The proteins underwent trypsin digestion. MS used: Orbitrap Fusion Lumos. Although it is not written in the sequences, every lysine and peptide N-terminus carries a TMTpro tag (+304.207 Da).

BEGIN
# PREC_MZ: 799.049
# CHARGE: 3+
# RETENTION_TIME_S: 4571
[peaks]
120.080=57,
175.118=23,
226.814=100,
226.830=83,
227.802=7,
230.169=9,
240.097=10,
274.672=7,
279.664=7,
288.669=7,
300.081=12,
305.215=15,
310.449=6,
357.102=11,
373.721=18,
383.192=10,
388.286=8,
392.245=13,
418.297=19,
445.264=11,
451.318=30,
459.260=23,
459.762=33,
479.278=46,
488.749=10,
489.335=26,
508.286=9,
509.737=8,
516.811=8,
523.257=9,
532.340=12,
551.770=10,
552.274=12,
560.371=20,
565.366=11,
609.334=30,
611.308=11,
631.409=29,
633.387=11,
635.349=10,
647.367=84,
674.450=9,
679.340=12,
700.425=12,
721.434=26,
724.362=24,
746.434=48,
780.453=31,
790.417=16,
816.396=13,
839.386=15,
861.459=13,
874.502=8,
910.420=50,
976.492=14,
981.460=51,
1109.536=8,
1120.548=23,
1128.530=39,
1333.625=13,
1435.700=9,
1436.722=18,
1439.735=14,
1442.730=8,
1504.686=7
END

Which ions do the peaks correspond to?
120.080 = immonium F, 175.118 = y1, 305.215 = intact tag, 383.192 = internal PAVD, 392.245 = b1, 479.278 = b2, 508.286 = y4, 609.334 = y5, 647.367 = b4, 724.362 = y6, 746.434 = b5, 839.386 = y7, 861.459 = b6, 910.420 = y8, 976.492 = b7, 981.460 = y9, 1120.548 = b9, 1128.530 = y10

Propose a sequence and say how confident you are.
SSPAVDDSGFFAADDTGYLR
ID confidence: 99%

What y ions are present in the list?
y1, y4, y5, y6, y7, y8, y9 and y10.

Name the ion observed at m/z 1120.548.
m/z 1120.548 is due to b9, that is, the first 9 residues (SSPAVDDSG), charge 1+.

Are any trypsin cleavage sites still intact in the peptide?
It has none.